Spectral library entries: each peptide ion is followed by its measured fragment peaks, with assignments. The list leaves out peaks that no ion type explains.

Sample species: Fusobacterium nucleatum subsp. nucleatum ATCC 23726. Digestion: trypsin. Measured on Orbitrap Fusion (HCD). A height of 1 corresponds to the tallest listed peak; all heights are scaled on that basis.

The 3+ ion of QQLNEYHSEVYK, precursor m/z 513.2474
925.45 | 0.09 y7; 762.38 | 0.27 y6; 758.35 | 0.21 b6-H2O
625.32 | 0.29 y5; 595.29 | 0.18 b5-H2O; 556.75 | 0.14 b9-H2O 2+ 13C
556.25 | 0.12 b9-H2O 2+; 491.72 | 0.13 b8-H2O 2+; 453.21 | 0.10 internal HSEV
448.21 | 0.17 b7-H2O 2+; 409.25 | 0.11 y3; 381.69 | 0.11 y6 2+
357.18 | 0.09 internal LNE; 310.18 | 0.75 y2; 301.13 | 0.13 internal YH
292.17 | 0.12 y2-H2O; 244.09 | 0.14 internal NE; 240.10 | 0.29 b2-NH3
239.11 | 0.11 b2-H2O; 229.12 | 0.13 internal EV; 228.13 | 0.11 internal LN
201.12 | 0.13 internal EV-CO; 147.11 | 0.68 y1; 136.08 | 1.00 Y immonium
130.09 | 0.43 y1-NH3
Reliability: near certain

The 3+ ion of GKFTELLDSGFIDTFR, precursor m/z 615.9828
1057.50 | 0.25 y9; 1048.53 | 0.09 b10; 1039.48 | 0.05 y9-H2O
1030.52 | 0.04 b10-H2O; 942.47 | 0.26 y8; 904.48 | 0.07 b8
855.44 | 0.27 y7; 798.42 | 0.26 y6; 789.46 | 0.05 b7
676.37 | 0.23 b6; 658.36 | 0.09 b6-H2O; 651.35 | 0.76 y5
648.37 | 0.05 a6; 633.34 | 0.04 y5-H2O; 563.28 | 0.11 b5
538.26 | 1.00 y4; 521.24 | 0.07 y4-NH3; 520.25 | 0.07 y4-H2O
491.25 | 0.08 internal FTEL; 434.24 | 0.04 b4; 423.24 | 0.67 y3
406.21 | 0.05 y3-NH3; 378.17 | 0.06 internal FTE; 360.16 | 0.07 internal FTE-H2O
344.18 | 0.07 internal TEL; 333.19 | 0.05 b3; 326.17 | 0.05 internal TEL-H2O
322.19 | 0.09 y2; 315.18 | 0.05 b3-H2O; 305.16 | 0.11 y2-NH3
292.13 | 0.05 internal SGF; 260.09 | 0.04 internal DSG; 249.12 | 0.05 internal FT
243.13 | 0.04 internal EL; 242.08 | 0.07 internal DSG-H2O; 231.11 | 0.06 internal FT-H2O
231.10 | 0.07 internal TE; 229.12 | 0.12 internal LD; 227.18 | 0.04 internal LL
221.13 | 0.08 internal FT-CO; 215.14 | 0.06 internal EL-CO; 201.12 | 0.08 internal LD-CO
199.18 | 0.09 internal LL-CO; 186.12 | 0.10 b2; 175.12 | 0.25 y1
158.09 | 0.05 y1-NH3
Reliability: near certain

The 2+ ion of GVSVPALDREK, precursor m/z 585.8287
1014.56 | 0.09 y9; 927.53 | 0.03 y8; 828.46 | 1.00 y7
811.44 | 0.08 y7-NH3; 810.45 | 0.06 y7-H2O; 731.41 | 0.11 y6
660.37 | 0.08 y5; 553.31 | 0.03 internal PALDR; 547.28 | 0.03 y4
414.73 | 0.26 y7 2+; 325.19 | 0.09 b4-H2O; 244.13 | 0.27 b3
226.12 | 0.34 b3-H2O; 197.13 | 0.04 internal VP; 185.13 | 0.04 internal AL
169.13 | 0.04 internal VP-CO; 169.10 | 0.06 internal PA; 157.13 | 0.12 internal AL-CO
157.10 | 0.18 b2; 147.11 | 0.09 y1; 141.10 | 0.05 internal PA-CO
130.09 | 0.05 y1-NH3; 129.10 | 0.33 a2
Reliability: near certain

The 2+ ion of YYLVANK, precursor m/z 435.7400
707.41 | 0.02 y6; 544.35 | 0.07 y5; 431.26 | 0.08 y4
376.22 | 0.02 internal YLV; 332.19 | 0.18 y3; 327.13 | 0.05 b2
315.17 | 0.03 y3-NH3; 299.14 | 0.28 a2; 285.16 | 0.01 internal VAN
284.20 | 0.02 internal LVA; 277.16 | 0.07 internal YL; 261.16 | 0.16 y2
249.16 | 0.05 internal YL-CO; 244.13 | 0.06 y2-NH3; 243.15 | 0.01 y2-H2O
213.16 | 0.07 internal LV; 186.09 | 0.02 internal AN; 185.17 | 0.07 internal LV-CO
171.11 | 0.02 internal VA; 158.09 | 0.01 internal AN-CO; 147.11 | 0.12 y1
143.12 | 0.01 internal VA-CO; 136.08 | 1.00 Y immonium; 130.09 | 0.08 y1-NH3
129.10 | 0.22 y1-H2O
Reliability: near certain

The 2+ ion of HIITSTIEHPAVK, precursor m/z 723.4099
1308.75 | 0.05 y12; 1195.67 | 0.35 y11; 1082.58 | 0.16 y10
981.54 | 0.05 y9; 895.49 | 0.09 b8; 894.50 | 0.03 y8
680.37 | 0.04 y6; 600.82 | 0.05 b11 2+; 551.33 | 0.10 y5
516.78 | 0.04 b9 2+; 414.27 | 0.36 y4; 364.24 | 0.09 b3
346.22 | 0.25 b3-H2O; 268.17 | 0.08 internal PAV; 251.15 | 0.58 b2
246.18 | 0.07 y2; 223.16 | 1.00 a2; 169.10 | 0.08 internal PA
147.11 | 0.13 y1; 130.09 | 0.06 y1-NH3; 129.10 | 0.11 y1-H2O
Reliability: near certain